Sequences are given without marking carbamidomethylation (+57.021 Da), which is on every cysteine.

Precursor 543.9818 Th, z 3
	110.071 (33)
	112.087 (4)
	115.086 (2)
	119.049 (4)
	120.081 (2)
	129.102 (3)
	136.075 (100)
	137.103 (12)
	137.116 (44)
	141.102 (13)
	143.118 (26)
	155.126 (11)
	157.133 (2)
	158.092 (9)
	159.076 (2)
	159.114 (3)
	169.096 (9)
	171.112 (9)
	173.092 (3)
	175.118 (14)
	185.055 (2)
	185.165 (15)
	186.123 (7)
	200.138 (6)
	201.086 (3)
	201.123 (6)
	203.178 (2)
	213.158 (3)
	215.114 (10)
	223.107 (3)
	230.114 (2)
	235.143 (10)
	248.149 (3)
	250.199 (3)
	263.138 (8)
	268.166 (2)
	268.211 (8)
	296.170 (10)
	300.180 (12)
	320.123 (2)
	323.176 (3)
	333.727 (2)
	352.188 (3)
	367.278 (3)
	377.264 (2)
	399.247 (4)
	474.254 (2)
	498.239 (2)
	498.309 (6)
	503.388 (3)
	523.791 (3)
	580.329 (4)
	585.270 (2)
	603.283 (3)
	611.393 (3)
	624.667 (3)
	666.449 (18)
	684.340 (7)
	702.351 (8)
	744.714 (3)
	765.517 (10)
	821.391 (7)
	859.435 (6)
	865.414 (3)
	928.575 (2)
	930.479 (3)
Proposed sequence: K(+8.01)ESYSVYVYK(+8.01)VLK(+8.01) (0.99)
Modified residues: a heavy SILAC label on K1, a heavy SILAC label on K10 and a heavy SILAC label on K13
Error: -0.3 ppm
Precursor neutral mass: 1628.924 Da
Identified fragments:
m/z 155.126: y(1)
m/z 268.211: y(2)
m/z 367.278: y(3)
m/z 503.388: y(4)
m/z 666.449: y(5)
m/z 333.727: y(5)++
m/z 765.517: y(6)
m/z 928.575: y(7)
m/z 603.283: b(5)
m/z 702.351: b(6)
m/z 865.414: b(7)
m/z 137.116: y(1)-H2O
m/z 250.199: y(2)-H2O
m/z 248.149: b(2)-H2O
m/z 498.239: b(4)-H2O
m/z 585.270: b(5)-H2O
m/z 684.340: b(6)-H2O
m/z 399.247: int VYK(+8.01)
m/z 136.075: Imm-Y

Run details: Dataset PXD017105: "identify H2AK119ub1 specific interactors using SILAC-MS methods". Taxon: Homo sapiens. Sample details: strain: HEK293T; material: nuclear extract pull-down; extract: mononucleosome pull-down, in-gel digest; bait: H2AK119ub1 mononucleosome and unmodified H2A mononucleosome mixed. Proteins were proteolysed with trypsin. Spectra were recorded on Q Exactive using HCD fragmentation.